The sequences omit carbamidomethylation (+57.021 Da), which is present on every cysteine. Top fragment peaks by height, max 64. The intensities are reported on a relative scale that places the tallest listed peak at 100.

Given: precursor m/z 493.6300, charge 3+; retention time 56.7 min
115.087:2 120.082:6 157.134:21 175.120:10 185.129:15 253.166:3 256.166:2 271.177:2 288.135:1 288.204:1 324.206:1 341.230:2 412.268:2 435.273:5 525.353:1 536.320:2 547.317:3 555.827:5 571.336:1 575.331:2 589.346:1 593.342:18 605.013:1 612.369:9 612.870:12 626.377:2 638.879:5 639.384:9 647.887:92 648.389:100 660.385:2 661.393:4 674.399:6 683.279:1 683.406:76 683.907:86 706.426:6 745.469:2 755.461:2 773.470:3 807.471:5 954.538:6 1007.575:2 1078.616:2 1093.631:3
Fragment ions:
- imm. F, 120.08
- a2, 157.13
- y1, 175.12
- b2, 185.13
- b3, 256.17
- int. ALR, 341.23
- int. AALR, 412.27
- b5, 525.35
- y4, 536.32
- y9-NH3 2+, 547.32
- y9 2+, 555.83
- y5-H2O, 575.33
- y5, 593.34
- y10 2+, 612.37
- y10 2+ isotope, 612.87
- y11-H2O 2+, 638.88
- y11 2+, 647.89
- y11 2+ isotope, 648.39
- y12-H2O 2+, 674.40
- y12 2+, 683.41
- y12 2+ isotope, 683.91
- y8, 954.54
Possible sequences:
* LAALRLFTGLTFR [good, 90%]
Modified residues: none; Error: -5.9 ppm; Explained intensity: 89%; Backbone bonds with an ion: 8 of 12; Order not shown by the fragments: L6-T8, L10-F12

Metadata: Organism(s): Homo sapiens. Ion dissociation was performed by HCD.